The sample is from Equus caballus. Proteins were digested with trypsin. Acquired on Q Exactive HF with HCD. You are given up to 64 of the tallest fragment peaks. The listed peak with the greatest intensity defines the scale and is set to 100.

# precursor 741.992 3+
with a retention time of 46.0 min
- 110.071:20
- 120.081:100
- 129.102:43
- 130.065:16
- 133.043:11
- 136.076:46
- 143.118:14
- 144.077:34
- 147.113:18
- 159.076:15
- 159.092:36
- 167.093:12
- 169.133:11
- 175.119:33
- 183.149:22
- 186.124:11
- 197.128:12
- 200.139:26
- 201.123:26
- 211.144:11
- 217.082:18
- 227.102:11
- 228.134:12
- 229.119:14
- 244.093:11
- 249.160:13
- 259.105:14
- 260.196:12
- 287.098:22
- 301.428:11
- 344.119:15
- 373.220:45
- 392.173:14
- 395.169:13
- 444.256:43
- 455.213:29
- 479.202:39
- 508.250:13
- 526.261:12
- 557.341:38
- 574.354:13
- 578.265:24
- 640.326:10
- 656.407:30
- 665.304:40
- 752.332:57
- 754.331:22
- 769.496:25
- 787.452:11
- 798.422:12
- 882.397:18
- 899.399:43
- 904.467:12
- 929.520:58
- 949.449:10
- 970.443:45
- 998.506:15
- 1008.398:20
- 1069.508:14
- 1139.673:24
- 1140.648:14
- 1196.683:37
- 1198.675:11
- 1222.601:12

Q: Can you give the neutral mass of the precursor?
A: 2222.954 Da, found by subtracting 1.00728 from the m/z and multiplying the difference by 3.

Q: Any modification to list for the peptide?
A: Yes - carbamidomethylation on C3 and carbamidomethylation on C17.

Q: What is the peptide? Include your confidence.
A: {"ETC[Carbamidomethyl]PELDYFVAFSSVSC[Carbamidomethyl]GR": 0.99}

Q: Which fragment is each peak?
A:
120.081: immonium F
752.332: y7
136.076: immonium Y
970.443: y9
899.399: y8
665.304: y6
479.202: y4
175.119: y1
455.213: int. PELD
578.265: y5
1008.398: b8
1069.508: y10
392.173: y3
133.043: immonium C(cam)

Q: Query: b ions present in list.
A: b8.

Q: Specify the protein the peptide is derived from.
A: Fatty acid synthase (FASN, F7DDN1), residues 2090 to 2108.

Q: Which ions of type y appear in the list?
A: y1, y3, y4, y5, y6, y7, y8, y9 and y10.